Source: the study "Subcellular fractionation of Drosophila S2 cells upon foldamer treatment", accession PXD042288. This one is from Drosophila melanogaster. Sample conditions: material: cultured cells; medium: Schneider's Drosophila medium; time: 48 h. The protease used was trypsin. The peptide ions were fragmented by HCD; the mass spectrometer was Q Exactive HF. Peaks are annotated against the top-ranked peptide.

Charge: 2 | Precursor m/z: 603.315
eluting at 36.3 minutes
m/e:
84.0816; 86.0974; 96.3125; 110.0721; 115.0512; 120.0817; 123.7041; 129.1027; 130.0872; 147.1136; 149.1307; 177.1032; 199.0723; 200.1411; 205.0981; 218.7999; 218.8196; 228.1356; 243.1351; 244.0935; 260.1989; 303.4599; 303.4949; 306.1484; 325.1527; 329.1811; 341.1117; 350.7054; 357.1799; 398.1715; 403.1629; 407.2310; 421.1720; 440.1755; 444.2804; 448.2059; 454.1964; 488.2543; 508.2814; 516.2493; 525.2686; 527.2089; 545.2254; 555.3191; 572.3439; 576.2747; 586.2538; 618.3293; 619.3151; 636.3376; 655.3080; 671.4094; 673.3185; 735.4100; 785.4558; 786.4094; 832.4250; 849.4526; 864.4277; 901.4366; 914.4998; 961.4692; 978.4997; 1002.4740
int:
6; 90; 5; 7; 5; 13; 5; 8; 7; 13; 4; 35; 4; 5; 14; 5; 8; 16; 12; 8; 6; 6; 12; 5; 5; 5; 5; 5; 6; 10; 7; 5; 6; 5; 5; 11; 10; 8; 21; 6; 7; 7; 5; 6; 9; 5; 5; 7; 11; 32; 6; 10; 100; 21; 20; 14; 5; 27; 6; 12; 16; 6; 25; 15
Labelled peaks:
* 147.1136 = y1 +K
* 260.1989 = y2 +L
* 407.2310 = y3 +M(ox)
* 508.2814 = y4 +T
* 636.3376 = y5 +Q
* 735.4100 = y6 +V
* 849.4526 = y7 +N
* 978.4997 = y8 +E
* 115.0512 = b2 +GG
* 228.1356 = b3 +I
* 357.1799 = b4 +E
* 129.1027 = y1-18
* 130.0872 = y1-17
* 572.3439 = y5-64
* 618.3293 = y5-18
* 619.3151 = y5-17
* 671.4094 = y6-64
* 785.4558 = y7-64
* 832.4250 = y7-17
* 914.4998 = y8-64
* 961.4692 = y8-17
* 454.1964 = b5-17
* 200.1411 = a3
* 329.1811 = a4
* 84.0816 = imm. K-17
* 86.0974 = imm. L/I
Peptide: GGIENVQTM(ox)LK (almost certain)
Formula: C50H88N14O18S; Calculated mass: 1204.6122 Da; Backbone bonds with an ion: 9 of 10; Organism: Drosophila melanogaster; Residues whose order the peaks leave open: none
Apparently also in the isolation window: GFTDIPQGDEK [z=2] - b2 205.0981, b3 306.1484, b4 421.1720, y4 448.2059, y6 673.3185, y7 786.4094, y8 901.4366, y9 1002.4740